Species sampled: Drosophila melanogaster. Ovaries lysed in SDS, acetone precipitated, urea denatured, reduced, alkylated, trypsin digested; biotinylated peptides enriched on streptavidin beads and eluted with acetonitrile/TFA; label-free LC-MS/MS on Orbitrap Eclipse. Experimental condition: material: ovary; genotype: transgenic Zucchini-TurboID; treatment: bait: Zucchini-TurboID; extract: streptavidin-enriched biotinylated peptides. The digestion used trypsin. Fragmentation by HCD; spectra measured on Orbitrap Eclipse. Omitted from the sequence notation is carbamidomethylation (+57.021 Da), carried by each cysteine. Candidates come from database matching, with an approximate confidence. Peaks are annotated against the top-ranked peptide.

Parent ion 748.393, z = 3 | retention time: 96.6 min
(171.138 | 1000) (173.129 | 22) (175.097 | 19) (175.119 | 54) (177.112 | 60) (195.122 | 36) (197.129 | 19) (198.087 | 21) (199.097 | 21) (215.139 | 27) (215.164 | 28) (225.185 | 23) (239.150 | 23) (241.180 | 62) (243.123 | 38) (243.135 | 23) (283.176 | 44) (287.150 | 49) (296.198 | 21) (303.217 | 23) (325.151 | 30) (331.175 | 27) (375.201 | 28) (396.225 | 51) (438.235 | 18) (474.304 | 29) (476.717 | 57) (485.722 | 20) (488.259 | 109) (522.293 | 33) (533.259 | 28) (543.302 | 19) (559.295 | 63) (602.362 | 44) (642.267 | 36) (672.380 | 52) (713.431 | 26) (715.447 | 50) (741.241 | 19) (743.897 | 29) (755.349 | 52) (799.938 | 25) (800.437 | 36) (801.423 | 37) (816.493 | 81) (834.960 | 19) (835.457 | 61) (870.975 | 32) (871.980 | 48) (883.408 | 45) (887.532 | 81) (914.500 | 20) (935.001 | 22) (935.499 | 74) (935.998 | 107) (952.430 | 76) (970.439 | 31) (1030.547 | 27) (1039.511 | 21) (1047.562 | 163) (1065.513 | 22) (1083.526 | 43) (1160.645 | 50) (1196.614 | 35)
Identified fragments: 175.119 = y1 +R | 474.304 = y4 +SVL | 602.362 = y5 +Q | 715.447 = y6 +L | 816.493 = y7 +T | 887.532 = y8 +A | 1047.562 = y9 +C | 1160.645 = y10 +L | 642.267 = b5 | 755.349 = b6 +L | 883.408 = b7 +Q | 970.439 = b8 +S | 485.722 = b8(2+) | 1083.526 = b9 +L | 1196.614 = b10 +L | 952.430 = b8-H2O | 476.717 = b8-H2O(2+) | 1065.513 = b9-H2O | 533.259 = b9-H2O(2+)
Matches: {"HQFNDLQSLLCATLQSVLR": "very strong, 99%"}
Calculated mass: 2242.1528 Da
Bonds covered: 12 of 18
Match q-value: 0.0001
From protein: Importin subunit beta (Fs(2)Ket, O18388)